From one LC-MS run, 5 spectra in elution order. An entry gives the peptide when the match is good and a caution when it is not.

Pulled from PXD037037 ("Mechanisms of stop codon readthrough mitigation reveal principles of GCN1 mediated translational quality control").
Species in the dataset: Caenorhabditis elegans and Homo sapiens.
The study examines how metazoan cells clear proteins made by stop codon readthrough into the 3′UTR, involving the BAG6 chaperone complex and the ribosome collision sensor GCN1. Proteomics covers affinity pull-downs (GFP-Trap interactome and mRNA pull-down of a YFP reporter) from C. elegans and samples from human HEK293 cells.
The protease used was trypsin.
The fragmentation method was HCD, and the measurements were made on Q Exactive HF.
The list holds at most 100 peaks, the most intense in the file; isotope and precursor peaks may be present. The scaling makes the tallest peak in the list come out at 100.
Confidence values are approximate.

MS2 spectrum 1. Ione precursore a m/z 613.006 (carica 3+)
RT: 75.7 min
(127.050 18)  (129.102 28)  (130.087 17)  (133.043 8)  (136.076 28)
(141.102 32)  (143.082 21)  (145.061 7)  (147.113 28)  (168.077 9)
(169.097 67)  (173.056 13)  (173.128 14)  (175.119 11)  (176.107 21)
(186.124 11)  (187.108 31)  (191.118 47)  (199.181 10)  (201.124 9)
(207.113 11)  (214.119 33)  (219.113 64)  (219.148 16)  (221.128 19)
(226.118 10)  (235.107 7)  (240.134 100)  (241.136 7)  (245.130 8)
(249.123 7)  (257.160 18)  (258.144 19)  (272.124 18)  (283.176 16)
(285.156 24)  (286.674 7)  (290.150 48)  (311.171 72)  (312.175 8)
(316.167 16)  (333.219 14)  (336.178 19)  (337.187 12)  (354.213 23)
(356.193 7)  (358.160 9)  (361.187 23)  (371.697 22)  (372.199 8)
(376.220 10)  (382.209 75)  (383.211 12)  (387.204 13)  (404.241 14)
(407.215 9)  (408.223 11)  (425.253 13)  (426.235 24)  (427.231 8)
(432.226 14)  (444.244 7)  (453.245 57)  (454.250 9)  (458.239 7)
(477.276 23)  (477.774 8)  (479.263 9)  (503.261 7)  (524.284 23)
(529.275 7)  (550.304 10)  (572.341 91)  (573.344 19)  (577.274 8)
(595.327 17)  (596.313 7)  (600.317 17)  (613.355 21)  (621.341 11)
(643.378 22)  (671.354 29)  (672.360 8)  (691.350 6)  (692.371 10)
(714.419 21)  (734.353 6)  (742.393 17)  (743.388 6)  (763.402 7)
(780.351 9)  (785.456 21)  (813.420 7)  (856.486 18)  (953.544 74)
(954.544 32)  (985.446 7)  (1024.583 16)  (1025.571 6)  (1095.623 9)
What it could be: {"FAAAAPAAAAAPAAAAPAAK[Carboxymethyl]K": 0.75, "other": 0.25}
Neutral mass: 1835.996 Da
Peak labels: 129.102 y1-18, 130.087 y1-17, 147.113 y1, 191.118 a2, 214.119 int AAA, 219.113 b2, 240.134 int AAP, 241.136 int AAP+i, 285.156 int AAAA, 286.674 y5^2, 290.150 b3, 311.171 int AAAP, 312.175 int AAAP+i, 333.219 y2, 361.187 b4, 382.209 int PAAAA, 383.211 int PAAAA+i, 426.235 int PAAK[Carboxymethyl], 432.226 b5, 453.245 int PAAAAA, 454.250 int PAAAAA+i, 477.276 y10^2, 477.774 y10^2+i, 479.263 int PAAAAP, 529.275 b6, 572.341 y5, 573.344 y5+i, 600.317 b7, 643.378 y6, 671.354 b8, 672.360 b8+i, 714.419 y7, 742.393 b9, 785.456 y8, 813.420 b10, 856.486 y9, 953.544 y10, 954.544 y10+i, 1024.583 y11, 1095.623 y12

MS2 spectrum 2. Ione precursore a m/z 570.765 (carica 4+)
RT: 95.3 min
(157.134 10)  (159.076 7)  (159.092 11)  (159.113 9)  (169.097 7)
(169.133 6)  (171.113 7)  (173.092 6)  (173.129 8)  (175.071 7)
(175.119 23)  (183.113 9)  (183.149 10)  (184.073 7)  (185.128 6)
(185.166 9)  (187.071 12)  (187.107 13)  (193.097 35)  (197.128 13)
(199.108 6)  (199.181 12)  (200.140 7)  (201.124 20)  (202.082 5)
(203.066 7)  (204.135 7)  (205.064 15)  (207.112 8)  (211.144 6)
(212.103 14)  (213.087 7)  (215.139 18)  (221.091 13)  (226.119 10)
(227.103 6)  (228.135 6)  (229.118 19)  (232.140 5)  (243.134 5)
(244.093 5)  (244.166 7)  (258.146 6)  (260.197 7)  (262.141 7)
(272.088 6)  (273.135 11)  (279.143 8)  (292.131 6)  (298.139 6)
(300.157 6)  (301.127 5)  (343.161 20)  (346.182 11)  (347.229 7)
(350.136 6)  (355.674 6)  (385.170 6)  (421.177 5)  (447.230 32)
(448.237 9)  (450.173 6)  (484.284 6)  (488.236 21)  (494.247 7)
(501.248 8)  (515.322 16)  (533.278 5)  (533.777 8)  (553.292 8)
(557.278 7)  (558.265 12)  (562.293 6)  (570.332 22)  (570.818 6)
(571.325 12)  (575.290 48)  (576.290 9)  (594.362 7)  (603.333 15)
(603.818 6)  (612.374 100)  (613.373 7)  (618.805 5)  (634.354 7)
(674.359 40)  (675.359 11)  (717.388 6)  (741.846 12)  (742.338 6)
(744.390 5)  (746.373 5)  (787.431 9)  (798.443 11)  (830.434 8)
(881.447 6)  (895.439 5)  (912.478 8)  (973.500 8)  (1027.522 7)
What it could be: unknown
Neutral mass: 2279.031 Da

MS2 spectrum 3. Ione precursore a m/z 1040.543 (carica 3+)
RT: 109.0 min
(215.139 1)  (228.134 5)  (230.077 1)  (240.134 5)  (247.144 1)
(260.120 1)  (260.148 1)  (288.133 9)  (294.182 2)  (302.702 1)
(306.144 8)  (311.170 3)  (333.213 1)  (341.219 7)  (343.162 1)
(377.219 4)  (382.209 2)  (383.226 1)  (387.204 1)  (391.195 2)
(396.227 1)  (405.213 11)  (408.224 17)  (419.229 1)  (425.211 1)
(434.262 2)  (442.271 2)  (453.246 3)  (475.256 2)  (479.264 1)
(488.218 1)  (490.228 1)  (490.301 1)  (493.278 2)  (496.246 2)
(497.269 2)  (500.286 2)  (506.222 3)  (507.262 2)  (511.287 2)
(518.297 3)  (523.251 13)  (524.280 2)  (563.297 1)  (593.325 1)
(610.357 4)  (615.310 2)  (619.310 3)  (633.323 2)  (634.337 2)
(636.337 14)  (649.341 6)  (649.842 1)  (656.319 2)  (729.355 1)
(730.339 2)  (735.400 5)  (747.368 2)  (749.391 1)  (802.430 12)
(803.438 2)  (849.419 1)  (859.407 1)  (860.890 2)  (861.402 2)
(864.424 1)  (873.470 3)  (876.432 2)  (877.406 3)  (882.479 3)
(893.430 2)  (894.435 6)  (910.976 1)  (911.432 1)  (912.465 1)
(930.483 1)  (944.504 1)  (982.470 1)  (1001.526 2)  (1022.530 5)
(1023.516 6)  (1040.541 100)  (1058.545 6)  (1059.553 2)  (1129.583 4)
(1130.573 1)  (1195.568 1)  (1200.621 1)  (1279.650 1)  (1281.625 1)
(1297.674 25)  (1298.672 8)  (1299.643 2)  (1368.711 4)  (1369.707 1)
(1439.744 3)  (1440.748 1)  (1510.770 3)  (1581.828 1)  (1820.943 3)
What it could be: {"NLITSVSSGAGSGPAPAAAAAAPAAGGAAPAAETK[Carboxymethyl]K": 0.70, "other": 0.30}
Neutral mass: 3118.607 Da
Peak labels: 228.134 b2, 240.134 int APA, 311.170 int APAA, 333.213 y2, 341.219 b3, 382.209 int PAAAA, 408.224 int PAPAA, 425.211 int PAAGGA, 434.262 y3, 442.271 b4, 453.246 int PAAAAA, 479.264 int PAPAAA, 511.287 b5-18, 563.297 y4, 610.357 b6-18, 634.337 y5, 649.341 y14^2, 649.842 y14^2+i, 802.430 b8, 803.438 b8+i, 873.470 y8, 910.976 y21^2, 912.465 b10-18, 930.483 b10, 944.504 y9, 1001.526 y10, 1040.541 precursor^3, 1058.545 y11, 1059.553 y11+i, 1129.583 y12, 1200.621 y13, 1279.650 y14-18, 1281.625 b15-18, 1297.674 y14, 1298.672 y14+i, 1299.643 b15, 1368.711 y15, 1369.707 y15+i, 1439.744 y16, 1440.748 y16+i, 1510.770 y17, 1581.828 y18, 1820.943 y21

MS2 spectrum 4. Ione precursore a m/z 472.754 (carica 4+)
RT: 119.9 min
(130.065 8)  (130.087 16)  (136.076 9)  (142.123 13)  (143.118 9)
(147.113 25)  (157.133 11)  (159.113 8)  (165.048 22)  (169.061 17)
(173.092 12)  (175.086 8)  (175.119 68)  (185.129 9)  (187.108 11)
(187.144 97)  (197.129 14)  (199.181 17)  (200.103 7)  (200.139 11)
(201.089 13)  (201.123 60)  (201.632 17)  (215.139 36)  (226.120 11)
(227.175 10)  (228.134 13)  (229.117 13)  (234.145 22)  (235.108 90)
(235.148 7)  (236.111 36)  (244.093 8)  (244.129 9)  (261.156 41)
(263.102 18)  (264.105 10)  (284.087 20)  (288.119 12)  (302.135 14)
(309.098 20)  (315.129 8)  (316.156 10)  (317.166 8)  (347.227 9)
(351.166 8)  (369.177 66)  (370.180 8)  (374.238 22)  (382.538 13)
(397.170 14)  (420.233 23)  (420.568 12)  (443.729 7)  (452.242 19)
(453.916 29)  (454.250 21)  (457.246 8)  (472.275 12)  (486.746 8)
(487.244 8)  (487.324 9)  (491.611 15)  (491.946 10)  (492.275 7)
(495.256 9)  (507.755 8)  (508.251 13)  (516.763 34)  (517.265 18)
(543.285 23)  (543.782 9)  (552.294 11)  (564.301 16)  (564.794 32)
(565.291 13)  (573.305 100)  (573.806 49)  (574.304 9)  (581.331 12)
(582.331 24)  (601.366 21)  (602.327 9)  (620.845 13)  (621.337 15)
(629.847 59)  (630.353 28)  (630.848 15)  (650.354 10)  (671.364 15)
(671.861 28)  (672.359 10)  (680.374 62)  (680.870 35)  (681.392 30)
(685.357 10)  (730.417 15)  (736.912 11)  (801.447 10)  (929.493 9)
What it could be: {"EGDILTLLESEREARR as its M+1 isotope": 0.99}
Backbone bonds with an ion: 8 of 15
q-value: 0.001
Neutral mass: 1886.987 Da (M+1 peak)
Peak labels: 169.061 b2-18, 175.119 y1, 201.632 y3^2, 284.087 b3-18, 382.538 y9^3, 397.170 b4-18, 420.233 y10^3, 420.568 y10^3+i, 443.729 y7-17^2, 452.242 y7^2, 453.916 y11^3, 454.250 y11^3+i, 491.611 y12^3, 491.946 y12^3+i, 507.755 y8-18^2, 508.251 y8-17^2, 516.763 y8^2, 517.265 y8^2+i, 564.301 y9-18^2, 564.794 y9-17^2, 565.291 y9-17^2+i, 573.305 y9^2, 573.806 y9^2+i, 574.304 y9^2+2i, 620.845 y10-18^2, 621.337 y10-17^2, 629.847 y10^2, 630.353 y10^2+i, 671.364 y11-18^2, 671.861 y11-17^2, 672.359 y11-17^2+i, 680.374 y11^2, 680.870 y11^2+i, 736.912 y12^2

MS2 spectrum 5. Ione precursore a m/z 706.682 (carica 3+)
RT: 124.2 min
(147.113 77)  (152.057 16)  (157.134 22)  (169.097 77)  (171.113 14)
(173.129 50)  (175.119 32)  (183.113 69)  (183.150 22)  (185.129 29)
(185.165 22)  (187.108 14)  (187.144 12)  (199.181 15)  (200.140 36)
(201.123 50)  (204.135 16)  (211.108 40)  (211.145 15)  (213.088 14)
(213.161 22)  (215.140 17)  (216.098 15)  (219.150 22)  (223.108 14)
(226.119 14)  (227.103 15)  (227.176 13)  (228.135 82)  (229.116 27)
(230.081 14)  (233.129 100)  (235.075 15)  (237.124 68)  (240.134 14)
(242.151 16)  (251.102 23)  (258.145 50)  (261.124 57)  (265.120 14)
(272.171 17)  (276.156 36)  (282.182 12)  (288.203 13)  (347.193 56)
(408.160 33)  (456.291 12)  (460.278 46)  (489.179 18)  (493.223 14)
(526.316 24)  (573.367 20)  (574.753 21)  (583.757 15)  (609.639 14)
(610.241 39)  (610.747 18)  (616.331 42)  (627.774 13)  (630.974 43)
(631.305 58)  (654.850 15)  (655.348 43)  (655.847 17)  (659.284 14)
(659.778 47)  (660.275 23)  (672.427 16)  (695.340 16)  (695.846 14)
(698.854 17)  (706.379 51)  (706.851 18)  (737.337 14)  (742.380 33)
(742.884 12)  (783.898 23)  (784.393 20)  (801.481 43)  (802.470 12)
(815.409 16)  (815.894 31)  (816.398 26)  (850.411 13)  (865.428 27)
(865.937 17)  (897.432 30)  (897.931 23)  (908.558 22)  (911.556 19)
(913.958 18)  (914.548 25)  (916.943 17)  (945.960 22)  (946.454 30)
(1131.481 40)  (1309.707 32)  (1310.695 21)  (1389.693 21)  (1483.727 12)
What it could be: unidentified
Neutral mass: 2117.024 Da